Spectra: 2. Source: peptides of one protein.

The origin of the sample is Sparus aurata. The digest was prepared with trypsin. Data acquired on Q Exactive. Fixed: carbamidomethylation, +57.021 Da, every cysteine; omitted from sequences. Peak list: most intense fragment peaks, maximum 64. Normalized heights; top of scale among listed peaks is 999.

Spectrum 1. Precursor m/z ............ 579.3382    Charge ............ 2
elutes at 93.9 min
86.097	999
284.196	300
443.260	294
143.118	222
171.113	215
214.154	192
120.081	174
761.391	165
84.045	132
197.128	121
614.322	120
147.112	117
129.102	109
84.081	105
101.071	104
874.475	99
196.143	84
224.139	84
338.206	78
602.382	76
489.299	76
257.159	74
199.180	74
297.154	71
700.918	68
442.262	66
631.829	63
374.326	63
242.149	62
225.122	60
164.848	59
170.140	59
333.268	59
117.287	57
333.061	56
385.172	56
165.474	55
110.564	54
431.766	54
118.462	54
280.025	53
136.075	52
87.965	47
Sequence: GILLFGNPAQK
P(correct): 99%
Fragment matches: imm. Q-NH3 (84.045); imm. K-NH3 (84.081); imm. L/I (86.097); imm. Q (101.071); imm. F (120.081); y1-H2O (129.102); a2 (143.118); y1 (147.112); b2 (171.113); y2-H2O (257.159); b3 (284.196); internal PAQ (297.154); y4 (443.260); y6 (614.322); y7 (761.391); y8 (874.475)

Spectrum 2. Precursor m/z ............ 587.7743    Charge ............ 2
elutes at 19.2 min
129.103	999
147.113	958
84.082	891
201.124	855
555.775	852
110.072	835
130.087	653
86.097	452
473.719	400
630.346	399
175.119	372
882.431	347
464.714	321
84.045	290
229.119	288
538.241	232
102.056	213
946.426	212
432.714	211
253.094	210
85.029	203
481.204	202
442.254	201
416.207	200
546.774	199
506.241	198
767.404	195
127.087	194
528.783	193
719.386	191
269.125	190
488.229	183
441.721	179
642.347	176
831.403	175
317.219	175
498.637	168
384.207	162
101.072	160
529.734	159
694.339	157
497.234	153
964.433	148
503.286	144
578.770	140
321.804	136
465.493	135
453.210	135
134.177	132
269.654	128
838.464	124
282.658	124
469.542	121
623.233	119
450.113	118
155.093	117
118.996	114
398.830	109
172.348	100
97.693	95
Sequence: VEDHTM(+15.99)EGLK
P(correct): 99%
Fragment matches: imm. E-H2O (84.045); imm. K-NH3 (84.082); imm. L/I (86.097); imm. E (102.056); imm. H (110.072); y1-H2O (129.103); y1-NH3 (130.087); y1 (147.113); a2 (201.124); b2 (229.119); y3 (317.219); y7-CH4SO^2 (384.207); y7^2 (416.207); y8-CH4SO^2 (441.721); a4 (453.210); y8-H2O^2 (464.714); y8^2 (473.719); b4 (481.204); y9-CH4SO^2 (506.241); y9^2 (538.241); p-CH4SO^2 (555.775); p-H2O^2 (578.770); y6-CH4SO (630.346); y6 (694.339); y7-CH4SO (767.404); y7 (831.403); y8-CH4SO (882.431); y8 (946.426); b9-CH4SO (964.433)

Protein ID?
Very long-chain specific acyl-CoA dehydrogenase, mitochondrial (ACADVL, A0A671WET0).

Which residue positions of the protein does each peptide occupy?
VEDHTMEGLK (132-141), GILLFGNPAQK (192-202).

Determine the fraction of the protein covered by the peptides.
Sequence coverage is 3% (21 of 659 residues).